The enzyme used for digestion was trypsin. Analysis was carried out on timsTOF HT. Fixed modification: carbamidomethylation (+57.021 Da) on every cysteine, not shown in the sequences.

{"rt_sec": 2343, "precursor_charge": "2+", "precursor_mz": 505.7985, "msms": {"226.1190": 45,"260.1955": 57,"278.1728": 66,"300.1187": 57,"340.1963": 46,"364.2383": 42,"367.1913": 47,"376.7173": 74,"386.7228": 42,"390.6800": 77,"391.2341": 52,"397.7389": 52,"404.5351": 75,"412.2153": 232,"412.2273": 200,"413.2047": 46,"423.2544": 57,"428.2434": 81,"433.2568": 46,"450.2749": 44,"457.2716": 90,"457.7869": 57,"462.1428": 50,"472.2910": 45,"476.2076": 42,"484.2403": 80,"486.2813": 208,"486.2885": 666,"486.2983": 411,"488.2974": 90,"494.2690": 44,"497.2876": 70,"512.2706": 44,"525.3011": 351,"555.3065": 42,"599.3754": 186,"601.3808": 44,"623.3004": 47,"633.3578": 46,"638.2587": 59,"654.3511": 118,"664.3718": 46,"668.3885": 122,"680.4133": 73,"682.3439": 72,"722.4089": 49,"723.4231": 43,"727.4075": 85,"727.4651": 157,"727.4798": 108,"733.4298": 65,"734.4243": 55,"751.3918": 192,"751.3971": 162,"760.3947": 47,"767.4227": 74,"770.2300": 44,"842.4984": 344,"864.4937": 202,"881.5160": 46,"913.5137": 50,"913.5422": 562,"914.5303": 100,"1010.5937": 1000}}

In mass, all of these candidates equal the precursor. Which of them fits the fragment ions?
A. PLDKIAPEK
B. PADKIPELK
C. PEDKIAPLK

B: PADKIPELK.

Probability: 99%
Peak identities: 260.1955: y2; 364.2383: y6^2+; 367.1913: b7-18^2+; 412.2153: b4; 457.2716: y8^2+; 486.2885: y4; 497.2876: p-17^2+; 525.3011: b5; 599.3754: y5; 727.4651: y6; 751.3971: b7; 842.4984: y7; 864.4937: b8; 913.5422: y8